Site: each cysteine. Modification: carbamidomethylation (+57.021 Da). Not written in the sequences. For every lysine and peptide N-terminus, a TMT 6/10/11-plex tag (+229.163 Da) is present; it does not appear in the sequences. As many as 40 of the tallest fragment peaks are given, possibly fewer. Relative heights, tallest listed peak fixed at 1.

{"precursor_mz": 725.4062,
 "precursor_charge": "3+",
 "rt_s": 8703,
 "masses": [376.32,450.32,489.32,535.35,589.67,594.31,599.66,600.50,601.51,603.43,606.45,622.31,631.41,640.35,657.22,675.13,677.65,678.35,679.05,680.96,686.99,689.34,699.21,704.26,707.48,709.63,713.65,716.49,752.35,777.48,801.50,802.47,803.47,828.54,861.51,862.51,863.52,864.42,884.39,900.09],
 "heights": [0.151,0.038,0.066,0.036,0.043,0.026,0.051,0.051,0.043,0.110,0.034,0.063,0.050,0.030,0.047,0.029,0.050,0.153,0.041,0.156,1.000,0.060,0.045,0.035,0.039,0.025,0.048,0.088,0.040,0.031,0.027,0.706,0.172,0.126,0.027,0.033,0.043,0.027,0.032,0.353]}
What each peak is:
mz,ion
376.32,y1+
489.32,y2+
603.43,y3+
716.49,y4+
803.47,y5+
686.99,y10++
535.35,b3+
689.34,b5+
802.47,b6+
606.45,b10++
900.09,b15++
Top candidate: AFSPGLPPQSCSLNLK
Match probability: 99%
Lower-ranked matches: nothing close
Chemical formula: C92[13C]8H162N22[15N]2O27S; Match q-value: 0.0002; Protein's organism: Homo sapiens; Order not shown by the fragments: A1-S3, P4-G5, P7-S10

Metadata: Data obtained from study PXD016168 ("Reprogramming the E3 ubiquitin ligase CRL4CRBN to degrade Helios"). Origin (species): Homo sapiens. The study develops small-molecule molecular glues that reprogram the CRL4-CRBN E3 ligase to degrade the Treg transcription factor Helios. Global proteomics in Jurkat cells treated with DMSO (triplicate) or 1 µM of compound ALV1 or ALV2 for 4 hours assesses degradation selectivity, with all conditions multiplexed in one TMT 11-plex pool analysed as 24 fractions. Sample conditions: run type: fraction series; strain: Jurkat; material: cells; health: T-cell acute lymphoblastic leukemia cell line; time: 4 hours; tmt channels: vehicle (DMSO) x3, ALV1 1 µM, ALV2 1 µM; fraction: 5. Proteins were subjected to digestion with trypsin. Acquired on Orbitrap Fusion Lumos with CID. Fragment tolerance: 0.5 m/z.